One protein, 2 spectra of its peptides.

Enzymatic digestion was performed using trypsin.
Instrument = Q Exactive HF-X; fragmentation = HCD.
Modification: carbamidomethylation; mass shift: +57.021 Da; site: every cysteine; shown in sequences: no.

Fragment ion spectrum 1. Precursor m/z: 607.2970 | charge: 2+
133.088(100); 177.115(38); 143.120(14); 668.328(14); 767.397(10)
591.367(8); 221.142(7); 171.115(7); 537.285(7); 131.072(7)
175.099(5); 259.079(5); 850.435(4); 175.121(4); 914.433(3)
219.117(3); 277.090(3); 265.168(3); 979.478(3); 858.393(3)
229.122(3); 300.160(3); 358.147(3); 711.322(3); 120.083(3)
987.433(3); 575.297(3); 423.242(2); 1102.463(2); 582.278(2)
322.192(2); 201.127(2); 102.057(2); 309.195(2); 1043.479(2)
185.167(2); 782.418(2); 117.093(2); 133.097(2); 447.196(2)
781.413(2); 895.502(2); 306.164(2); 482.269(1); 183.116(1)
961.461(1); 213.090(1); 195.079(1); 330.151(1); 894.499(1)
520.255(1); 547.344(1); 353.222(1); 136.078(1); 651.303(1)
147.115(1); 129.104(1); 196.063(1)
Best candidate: GLEM[Oxidation]VMNTFR 99%
Ions assigned: 102.057 (E immonium), 120.083 (F immonium), 143.120 (a2), 171.115 (b2), 175.121 (y1), 300.160 (b3), 322.192 (y2), 423.242 (y3), 447.196 (b4), 482.269 (b5-CH4SO), 520.255 (y4-NH3), 537.285 (y4), 575.297 (precursor-CH4SO 2+), 651.303 (y5-NH3), 668.328 (y5), 767.397 (y6), 850.435 (y7-CH4SO), 914.433 (y7), 979.478 (y8-CH4SO), 1043.479 (y8)
Further peaks fit a co-eluting peptide: LDEFEFEMR (2+, m/z 608.28): 229.122 (b2), 306.164 (y2), 582.278 (y4), 711.322 (y5), 858.393 (y6), 987.433 (y7), 1102.463 (y8)

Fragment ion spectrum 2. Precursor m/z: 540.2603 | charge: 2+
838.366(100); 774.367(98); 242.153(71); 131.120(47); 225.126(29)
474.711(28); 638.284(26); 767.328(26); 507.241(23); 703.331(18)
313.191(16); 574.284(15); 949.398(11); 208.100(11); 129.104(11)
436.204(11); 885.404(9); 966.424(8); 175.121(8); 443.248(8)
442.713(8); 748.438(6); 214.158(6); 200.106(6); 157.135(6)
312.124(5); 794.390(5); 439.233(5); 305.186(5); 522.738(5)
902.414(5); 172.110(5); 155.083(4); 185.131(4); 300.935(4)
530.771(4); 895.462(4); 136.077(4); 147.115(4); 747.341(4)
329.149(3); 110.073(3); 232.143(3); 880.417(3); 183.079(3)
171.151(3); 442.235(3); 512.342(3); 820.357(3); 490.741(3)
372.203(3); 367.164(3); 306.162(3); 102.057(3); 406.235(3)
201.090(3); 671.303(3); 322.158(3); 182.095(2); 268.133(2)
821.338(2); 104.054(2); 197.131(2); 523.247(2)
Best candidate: IQAEMANM[Oxidation]R 99%
Ions assigned: 102.057 (E immonium), 104.054 (M immonium), 172.110 (int. QA-CO), 175.121 (y1), 183.079 (int. AE-H2O), 200.106 (int. QA), 201.090 (int. AE), 214.158 (a2), 225.126 (b2-NH3), 242.153 (b2), 313.191 (b3), 322.158 (y2), 329.149 (int. QAE), 372.203 (y3-CH4SO), 436.204 (y3), 442.235 (b4), 474.711 (y8-H2O 2+), 507.241 (y4), 574.284 (y5-CH4SO), 638.284 (y5), 703.331 (y6-CH4SO), 767.328 (y6), 774.367 (y7-CH4SO), 820.357 (y7-H2O), 821.338 (y7-NH3), 838.366 (y7), 949.398 (y8-NH3), 966.424 (y8)

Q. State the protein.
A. Protein GrpE (grpE, A0A5F0MBG9, Carnobacterium divergens).

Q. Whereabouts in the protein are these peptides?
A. IQAEMANMR (64-72), GLEMVMNTFR (120-129).

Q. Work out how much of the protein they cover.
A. 10% of the sequence (19 out of 193 residues).